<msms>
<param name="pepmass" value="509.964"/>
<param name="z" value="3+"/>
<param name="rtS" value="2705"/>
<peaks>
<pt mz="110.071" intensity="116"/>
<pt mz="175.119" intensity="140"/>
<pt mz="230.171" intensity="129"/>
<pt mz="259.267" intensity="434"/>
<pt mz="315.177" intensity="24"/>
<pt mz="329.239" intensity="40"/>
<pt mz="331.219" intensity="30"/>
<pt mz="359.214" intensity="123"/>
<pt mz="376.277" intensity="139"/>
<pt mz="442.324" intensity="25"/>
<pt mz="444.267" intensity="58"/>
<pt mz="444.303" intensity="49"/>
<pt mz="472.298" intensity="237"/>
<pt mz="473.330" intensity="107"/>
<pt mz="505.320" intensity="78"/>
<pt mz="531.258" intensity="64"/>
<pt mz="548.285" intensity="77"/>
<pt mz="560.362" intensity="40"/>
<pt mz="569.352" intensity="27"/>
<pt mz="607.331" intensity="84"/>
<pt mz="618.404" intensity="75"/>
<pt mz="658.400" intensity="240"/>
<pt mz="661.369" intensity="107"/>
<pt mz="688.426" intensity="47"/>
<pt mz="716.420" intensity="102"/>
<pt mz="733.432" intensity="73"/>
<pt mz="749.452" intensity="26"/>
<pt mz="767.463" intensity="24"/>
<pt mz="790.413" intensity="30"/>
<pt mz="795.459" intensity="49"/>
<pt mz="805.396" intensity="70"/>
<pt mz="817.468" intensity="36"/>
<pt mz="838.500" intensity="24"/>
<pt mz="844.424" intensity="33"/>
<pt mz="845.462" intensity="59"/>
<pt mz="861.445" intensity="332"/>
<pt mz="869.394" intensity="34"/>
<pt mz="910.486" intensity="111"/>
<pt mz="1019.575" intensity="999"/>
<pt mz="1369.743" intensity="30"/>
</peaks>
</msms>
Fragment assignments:
y1	376.277
y2	505.320
y3	618.404
y4	733.432
b1	329.239
b2	442.324
b4	658.400
b5	795.459
b6	910.486
a5	767.463
imm(H)	110.071
intact tag	230.171
Top hit: (+229.16)-VLTN(+0.98)HDLEK(+229.16)
ID confidence: 0.98
Lower-ranked matches: nothing close
Mods: a TMT 6/10/11-plex tag on the N-terminus, deamidation on N4 and a TMT 6/10/11-plex tag on K9 | Cleavages seen: 7 of 8 | Protein match: Beta-ketoacyl-[acyl-carrier-protein] synthase III 1 (fabHA, O34746) | Position in protein: 16-24 | Species: Bacillus subtilis | Precursor neutral mass: 1526.870 Da | Order not fixed by the main ion series: T3-N4

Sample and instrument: Taxonomy: Bacillus subtilis PY79. Sample details: strain: PY79; material: mature spores; extract: high pH reversed-phase peptide fraction; fraction: 3. Peptides were produced with trypsin as the protease. Data acquired on Orbitrap Fusion.